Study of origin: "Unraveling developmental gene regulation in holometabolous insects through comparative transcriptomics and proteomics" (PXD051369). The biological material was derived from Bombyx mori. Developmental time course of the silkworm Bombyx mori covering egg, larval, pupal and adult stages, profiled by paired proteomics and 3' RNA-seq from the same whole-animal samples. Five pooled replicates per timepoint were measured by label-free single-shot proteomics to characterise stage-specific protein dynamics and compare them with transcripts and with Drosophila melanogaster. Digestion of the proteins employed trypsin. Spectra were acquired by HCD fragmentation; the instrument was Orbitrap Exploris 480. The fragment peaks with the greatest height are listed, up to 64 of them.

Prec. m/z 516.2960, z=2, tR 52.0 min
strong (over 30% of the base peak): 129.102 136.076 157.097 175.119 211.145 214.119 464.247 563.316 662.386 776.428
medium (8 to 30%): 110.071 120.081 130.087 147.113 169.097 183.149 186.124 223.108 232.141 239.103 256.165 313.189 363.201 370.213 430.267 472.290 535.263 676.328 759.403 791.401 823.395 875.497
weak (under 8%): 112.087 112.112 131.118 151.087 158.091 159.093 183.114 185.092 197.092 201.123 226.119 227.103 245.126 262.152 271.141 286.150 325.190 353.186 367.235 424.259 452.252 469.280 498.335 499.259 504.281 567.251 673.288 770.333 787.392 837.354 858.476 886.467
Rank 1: GVVNVVTTSR
Reliability: very high, 99%
Next best: none in contention
Elemental formula: C43H78N14O15 | Theoretical neutral mass: 1030.5771 Da | Cleavages seen: 8 of 9 | From protein: Succinate-semialdehyde dehydrogenase, mitochondrial (A0A8R1WP59) | Protein positions: 228-237 | Measured neutral mass: 1030.577 Da | Stretches of unproven order: G1-V2
Peak labels:
| m/z | ion |
|---|---|
| 112.087 | immonium R-NH3 |
| 129.102 | a2+ |
| 157.097 | b2+ |
| 158.091 | y1-NH3+ |
| 175.119 | y1+ |
| 183.114 | internal-VT-H2O |
| 186.124 | internal-VN-CO |
| 201.123 | internal-VT |
| 214.119 | internal-VN |
| 245.126 | y2-NH3+ |
| 256.165 | b3+ |
| 262.152 | y2+ |
| 313.189 | internal-VVN |
| 353.186 | b4-NH3+ |
| 363.201 | y3+ |
| 370.213 | b4+ |
| 452.252 | b5-NH3+ |
| 464.247 | y4+ |
| 469.280 | b5+ |
| 563.316 | y5+ |
| 662.386 | y6+ |
| 759.403 | y7-NH3+ |
| 776.428 | y7+ |
| 858.476 | y8-NH3+ |
| 875.497 | y8+ |